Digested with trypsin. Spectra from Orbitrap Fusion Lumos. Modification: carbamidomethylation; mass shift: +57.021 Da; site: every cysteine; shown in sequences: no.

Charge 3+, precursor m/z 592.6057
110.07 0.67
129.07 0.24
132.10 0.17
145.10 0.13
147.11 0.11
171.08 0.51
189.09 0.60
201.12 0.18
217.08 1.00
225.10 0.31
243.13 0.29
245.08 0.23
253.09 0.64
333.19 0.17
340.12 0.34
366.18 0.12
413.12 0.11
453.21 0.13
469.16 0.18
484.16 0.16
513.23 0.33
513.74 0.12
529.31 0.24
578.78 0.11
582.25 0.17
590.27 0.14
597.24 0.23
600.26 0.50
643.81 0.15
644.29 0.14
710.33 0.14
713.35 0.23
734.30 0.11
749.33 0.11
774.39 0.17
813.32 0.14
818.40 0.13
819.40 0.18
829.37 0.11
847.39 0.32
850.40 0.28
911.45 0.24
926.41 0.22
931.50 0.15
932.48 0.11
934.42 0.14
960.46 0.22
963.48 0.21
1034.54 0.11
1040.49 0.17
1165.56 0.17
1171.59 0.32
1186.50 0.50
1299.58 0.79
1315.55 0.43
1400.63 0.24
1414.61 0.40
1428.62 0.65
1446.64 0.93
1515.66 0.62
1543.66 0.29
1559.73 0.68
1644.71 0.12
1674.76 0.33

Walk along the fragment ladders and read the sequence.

Precursor record: m/z 592.6057 | charge 3+ | neutral mass 1774.795 Da.

Reading the y ions from the C-terminus, with water plus a proton (19.018) as the start:
y1 132.10: +113.08 = L/I
y(n) 513.23: +381.13 = an unassigned stretch
y(n) 600.26: +87.03 = S
y(n) 713.35: +113.09 = L/I
y(n) 850.40: +137.05 = H
y(n) 963.48: +113.08 = L/I
y(n) 1171.59: +208.11 = a gap that may be A + H (this step gives no order)
y(n) 1446.64: +275.05 = a gap that may be C(+57.02) + D (this step gives no order)
y(n) 1559.73: +113.09 = L/I
y(n) 1674.76: +115.03 = D
Step from the last y ion to MH+: 101.04 = T

b series | from N-terminus | start H+ (1.007):
b2 217.08: +216.07 = a gap that may be D + T, or E + S (this step gives no order)
b(n) 813.32: +596.24 = an unassigned stretch
b(n) 926.41: +113.09 = L/I
b(n) 1400.63: +474.22 = an unassigned stretch
b(n) 1515.66: +115.03 = D
b(n) 1644.71: +129.05 = E
The last b ion falls 113.08 short of MH+ minus water, which corresponds to L/I

Across the two ladders, b 1400.63 to the complement of y 513.23: 137.05 = H

Putting the steps together: TDL<275.05><208.11>LHLSHDEL. This is not a full sequence. Leu and Ile weigh the same, so both are written L.

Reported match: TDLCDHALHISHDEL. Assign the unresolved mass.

275.05: C(+57.02)D, 275.058 by calculation
208.11: HA, 208.096 by calculation
Calculated mass 1774.794 Da; observed 1774.795 Da.

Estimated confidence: 0.99
Peak labels: 132.10 y1, 513.23 y4, 600.26 y5, 713.35 y6, 850.40 y7, 963.48 y8, 1034.54 y9, 1171.59 y10, 643.81 y11 2+, 1446.64 y12, 1559.73 y13, 1674.76 y14, 217.08 b2, 813.32 b7, 926.41 b8, 1400.63 b12, 1515.66 b13, 1644.71 b14, 243.13 y2-H2O, 582.25 y5-H2O, 1428.62 y12-H2O, 749.33 b13-H2O 2+, 189.09 a2, 201.12 int(IS), 225.10 int(SH), 245.08 int(DE), 253.09 int(DH), 340.12 int(SHD), 413.12 int(CDH), 453.21 int(ISHD), 469.16 int(SHDE), 484.16 int(CDHA), 110.07 imm(H)